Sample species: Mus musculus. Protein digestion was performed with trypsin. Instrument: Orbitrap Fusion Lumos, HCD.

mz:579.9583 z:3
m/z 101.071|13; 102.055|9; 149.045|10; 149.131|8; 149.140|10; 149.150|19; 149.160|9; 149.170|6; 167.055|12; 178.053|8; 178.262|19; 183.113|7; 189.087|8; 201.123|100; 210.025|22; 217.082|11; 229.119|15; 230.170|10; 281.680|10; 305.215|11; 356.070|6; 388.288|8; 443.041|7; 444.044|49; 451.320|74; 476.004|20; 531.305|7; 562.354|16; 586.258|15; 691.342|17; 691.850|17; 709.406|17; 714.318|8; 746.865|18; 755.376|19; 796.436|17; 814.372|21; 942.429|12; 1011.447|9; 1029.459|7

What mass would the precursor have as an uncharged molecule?
A neutral mass of 1736.853 Da follows from (m/z − 1.00728) × 3.

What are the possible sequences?
DLQGRDEQSEEK[+304.2071] (high, 99%)

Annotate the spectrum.
ion	m/z
immonium Q	101.071
immonium E	102.055
int SE-CO	189.087
a2	201.123
int SE	217.082
b2	229.119
y2-H2O++	281.680
tag ion	305.215
y1	451.320
y2-H2O	562.354
y9++	691.342
y9++ M+1	691.850
y3	709.406
y10-NH3++	746.865
y10++	755.376
y4	796.436
b7	814.372
b8	942.429
b9-H2O	1011.447
b9	1029.459

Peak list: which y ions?
y1, y3, y4, y9 and y10.

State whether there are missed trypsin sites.
1 skipped, after R5.